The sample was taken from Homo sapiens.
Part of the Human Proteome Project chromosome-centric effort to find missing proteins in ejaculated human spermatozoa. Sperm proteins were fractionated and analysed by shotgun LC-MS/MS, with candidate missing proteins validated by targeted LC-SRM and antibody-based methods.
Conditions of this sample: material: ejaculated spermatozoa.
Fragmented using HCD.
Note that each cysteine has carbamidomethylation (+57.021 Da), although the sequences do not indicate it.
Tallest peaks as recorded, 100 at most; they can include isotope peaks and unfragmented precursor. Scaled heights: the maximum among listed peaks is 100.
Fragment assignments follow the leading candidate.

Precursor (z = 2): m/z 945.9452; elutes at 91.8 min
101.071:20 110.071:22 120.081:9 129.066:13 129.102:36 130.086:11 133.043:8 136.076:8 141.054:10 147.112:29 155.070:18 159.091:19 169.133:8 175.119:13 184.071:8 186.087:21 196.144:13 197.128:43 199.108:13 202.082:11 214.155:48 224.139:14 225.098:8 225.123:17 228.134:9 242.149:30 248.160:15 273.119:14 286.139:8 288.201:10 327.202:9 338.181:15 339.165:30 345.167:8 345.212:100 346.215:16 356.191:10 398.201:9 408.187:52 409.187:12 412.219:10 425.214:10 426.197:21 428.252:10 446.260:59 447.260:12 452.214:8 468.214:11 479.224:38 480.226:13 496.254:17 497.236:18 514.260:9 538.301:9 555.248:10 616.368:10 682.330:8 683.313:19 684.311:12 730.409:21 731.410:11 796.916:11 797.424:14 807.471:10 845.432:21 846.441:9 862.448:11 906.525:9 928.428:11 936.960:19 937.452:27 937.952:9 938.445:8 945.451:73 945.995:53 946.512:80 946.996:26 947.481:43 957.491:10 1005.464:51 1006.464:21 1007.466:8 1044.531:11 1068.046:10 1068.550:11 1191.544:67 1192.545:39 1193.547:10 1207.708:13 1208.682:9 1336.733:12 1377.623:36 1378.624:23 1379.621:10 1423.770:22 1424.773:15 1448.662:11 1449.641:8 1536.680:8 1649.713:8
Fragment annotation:
147.112  y1
248.160  y2
345.212  y3
446.260  y4
616.368  y6
730.409  y7
845.432  y8
1005.464  y9
1191.544  y10
1377.623  y11
1448.662  y12
242.149  b2
356.191  b3
514.260  b5
129.102  y1-H2O
130.086  y1-NH3
327.202  y3-H2O
428.252  y4-H2O
224.139  b2-H2O
225.123  b2-NH3
338.181  b3-H2O
339.165  b3-NH3
425.214  b4-H2O
426.197  b4-NH3
496.254  b5-H2O
497.236  b5-NH3
682.330  b6-H2O
683.313  b6-NH3
101.071  a1
214.155  a2
184.071  int NS-H2O
199.108  int TP
202.082  int NS
228.134  int LN
273.119  int NSA
133.043  imm. C(cam)
159.091  imm. W
346.215  y3 M+1
447.260  y4 M+1
684.311  b6-NH3 M+1
731.410  y7 M+1
846.441  y8 M+1
1006.464  y9 M+1
1007.466  y9 M+2
1192.545  y10 M+1
1193.547  y10 M+2
1378.624  y11 M+1
1379.621  y11 M+2
Peptide: QLNSAWWCDNGITPTK, 0.99
Share of listed intensity explained: 53%
Cleavages seen: 13 of 15
Source protein: Sperm acrosome-associated protein 5 (SPACA5, Q96QH8)
Residues: 78-93
Protein's organism: Homo sapiens
Order taken from the database: Q1-L2, G11-I12